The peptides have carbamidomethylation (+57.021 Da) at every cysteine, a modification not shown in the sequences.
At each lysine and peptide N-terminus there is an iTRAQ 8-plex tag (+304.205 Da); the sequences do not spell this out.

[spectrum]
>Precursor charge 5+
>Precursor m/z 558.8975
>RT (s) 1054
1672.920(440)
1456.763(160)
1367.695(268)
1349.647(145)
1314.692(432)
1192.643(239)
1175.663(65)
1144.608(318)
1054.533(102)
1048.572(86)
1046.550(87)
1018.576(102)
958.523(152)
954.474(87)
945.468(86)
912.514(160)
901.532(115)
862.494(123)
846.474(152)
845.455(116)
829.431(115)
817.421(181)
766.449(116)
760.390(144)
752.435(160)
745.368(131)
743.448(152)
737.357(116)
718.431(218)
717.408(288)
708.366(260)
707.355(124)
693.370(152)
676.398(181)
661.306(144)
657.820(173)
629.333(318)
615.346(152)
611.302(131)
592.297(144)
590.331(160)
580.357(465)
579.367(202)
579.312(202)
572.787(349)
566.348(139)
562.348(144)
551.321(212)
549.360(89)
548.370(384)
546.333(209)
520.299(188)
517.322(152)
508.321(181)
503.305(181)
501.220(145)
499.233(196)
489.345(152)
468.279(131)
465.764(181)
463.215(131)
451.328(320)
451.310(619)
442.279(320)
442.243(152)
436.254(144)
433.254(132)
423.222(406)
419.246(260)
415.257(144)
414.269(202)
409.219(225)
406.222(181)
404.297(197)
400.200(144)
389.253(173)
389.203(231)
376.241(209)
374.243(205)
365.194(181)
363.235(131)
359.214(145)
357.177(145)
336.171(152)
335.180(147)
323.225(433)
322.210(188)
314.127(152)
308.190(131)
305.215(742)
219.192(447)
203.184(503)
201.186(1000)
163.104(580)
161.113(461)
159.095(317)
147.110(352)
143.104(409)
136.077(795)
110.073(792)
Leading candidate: HHEHLGELGAAAAGAYALHEK - 99%
Mods: only the fixed ones; Molecular formula: C110[13C]14H192N36[15N]2O35; Calculated monoisotopic mass: 2789.4823 Da; Precursor error: -11.1 ppm; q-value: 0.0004; From protein: Abscisic stress-ripening protein (Ahy_A05g021832, A0A445CYK7); Location: 42-62; Precursor neutral mass: 2789.451 Da
Ion assignments:
- 110.073: imm. H
- 136.077: imm. Y
- 357.177: int GELG
- 359.214: y3++
- 414.269: a1
- 423.222: b4++
- 442.279: b1
- 451.310: y1
- 562.348: y2-H2O
- 572.787: b7++
- 580.357: y2
- 629.333: b8++
- 693.370: b10++
- 708.366: b3
- 717.408: y3
- 901.532: y5
- 945.468: b16++
- 958.523: b5
- 1192.643: y8
- 1314.692: b9
- 1367.695: b10-H2O
- 1456.763: b11

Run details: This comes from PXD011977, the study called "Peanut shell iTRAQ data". Sample origin: Arachis hypogaea. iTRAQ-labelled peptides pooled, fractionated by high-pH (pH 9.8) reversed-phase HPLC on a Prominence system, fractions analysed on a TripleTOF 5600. Recorded for this sample: run type: fraction series; material: shell; extract: high-pH reversed-phase peptide fraction; itraq channels: mixed treatment conditions. Protease for the digest: trypsin. Spectra were acquired on TripleTOF 5600.